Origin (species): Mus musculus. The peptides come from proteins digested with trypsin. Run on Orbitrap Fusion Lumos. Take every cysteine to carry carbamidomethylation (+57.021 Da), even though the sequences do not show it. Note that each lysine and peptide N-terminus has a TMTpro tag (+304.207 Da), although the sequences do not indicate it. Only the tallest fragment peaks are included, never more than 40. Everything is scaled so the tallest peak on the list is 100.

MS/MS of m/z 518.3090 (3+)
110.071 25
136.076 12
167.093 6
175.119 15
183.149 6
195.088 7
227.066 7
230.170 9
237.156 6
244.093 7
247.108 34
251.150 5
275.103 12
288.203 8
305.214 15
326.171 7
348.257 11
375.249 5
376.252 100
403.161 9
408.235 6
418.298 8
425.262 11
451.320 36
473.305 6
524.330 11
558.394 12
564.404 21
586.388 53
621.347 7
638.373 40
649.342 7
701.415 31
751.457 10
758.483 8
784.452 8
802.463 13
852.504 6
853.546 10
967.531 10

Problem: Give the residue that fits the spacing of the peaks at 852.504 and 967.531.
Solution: The residue matching the gap of 115.027 is aspartate (D), residue mass 115.027.

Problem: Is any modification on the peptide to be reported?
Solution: None to report.

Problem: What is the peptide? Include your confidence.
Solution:
1. APLDTINVHLR: firm

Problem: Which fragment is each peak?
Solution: y1 = 175.12, y2 = 288.20, y3 = 425.26, y4 = 524.33, y5 = 638.37, y6 = 751.46, y7 = 852.50, y8 = 967.53, b1 = 376.25, b2 = 473.31, b3 = 586.39, b4 = 701.42, b5 = 802.46, y3-NH3 = 408.24, y5-NH3 = 621.35, b5-H2O = 784.45, a1 = 348.26, a3 = 558.39, int HL = 251.15, int PLD = 326.17, imm. H = 110.07, cleaved tag = 305.21

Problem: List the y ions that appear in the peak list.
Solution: y1, y2, y3, y4, y5, y6, y7 and y8.

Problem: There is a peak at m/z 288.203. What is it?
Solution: The ion at m/z 288.203 is y2, corresponding to the last 2 residues (LR), charge 1+.

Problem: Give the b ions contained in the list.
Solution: b1, b2, b3, b4 and b5.